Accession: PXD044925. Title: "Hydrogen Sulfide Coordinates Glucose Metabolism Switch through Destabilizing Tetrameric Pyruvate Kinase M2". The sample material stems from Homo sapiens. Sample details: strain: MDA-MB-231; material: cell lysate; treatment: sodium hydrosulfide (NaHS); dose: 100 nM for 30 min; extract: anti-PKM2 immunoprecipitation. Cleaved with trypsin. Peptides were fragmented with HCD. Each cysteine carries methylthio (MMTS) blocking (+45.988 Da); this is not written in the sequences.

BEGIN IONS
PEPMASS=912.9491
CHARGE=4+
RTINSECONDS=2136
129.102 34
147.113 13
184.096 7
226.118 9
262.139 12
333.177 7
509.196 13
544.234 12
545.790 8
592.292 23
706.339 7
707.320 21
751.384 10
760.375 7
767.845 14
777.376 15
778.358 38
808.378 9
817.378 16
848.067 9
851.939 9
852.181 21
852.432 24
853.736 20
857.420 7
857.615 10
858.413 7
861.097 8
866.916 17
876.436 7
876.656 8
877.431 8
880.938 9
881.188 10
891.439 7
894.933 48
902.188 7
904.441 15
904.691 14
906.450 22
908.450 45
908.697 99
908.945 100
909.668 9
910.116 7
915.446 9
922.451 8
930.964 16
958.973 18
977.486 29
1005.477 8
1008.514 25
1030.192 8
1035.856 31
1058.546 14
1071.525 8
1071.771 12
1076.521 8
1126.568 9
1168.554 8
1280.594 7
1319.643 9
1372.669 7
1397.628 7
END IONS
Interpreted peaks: 147.113 -> y1, 262.139 -> y2, 333.177 -> y3, 592.292 -> y6, 707.320 -> y7, 778.358 -> y8, 906.450 -> y9, 977.486 -> y10, 545.790 -> y11++, 1319.643 -> y13, 760.375 -> y15++, 894.933 -> y18++, 958.973 -> y19++, 1008.514 -> y20++, 1126.568 -> y22++, 751.384 -> y22+++, 1035.856 -> y31+++, 544.234 -> b5, 1397.628 -> b14, 767.845 -> b15++, 817.378 -> b16++, 866.916 -> b17++, 930.964 -> b18++, 777.376 -> b23+++, 853.736 -> b25+++, 891.439 -> b26+++, 129.102 -> y1-H2O, 808.378 -> b16-H2O++, 922.451 -> b18-NH3++, 908.450 -> p-H2O++++, 908.697 -> p-NH3++++, 908.945 -> p-NH3++++ isotope
Possible sequences:
- EDGNKPGKEDGNGVHVVKPGDTVNDIAKAN(+0.98)GTTADK [probable]
Modified residues: deamidation on N30 | Molecular formula: C151H246N46O59 | Calculated monoisotopic mass: 3647.7663 Da | Precursor mass error: +0.3 ppm | Explained intensity: 70% | Cleavages seen: 17 of 35 | From protein: Immunoglobulin G-binding protein A (spa, P38507) | Observed mass: 3647.767 Da | Residues whose order the peaks leave open: E1-K5, P6-V14, P19-D21, T22-V23, N24-D25, G31-T33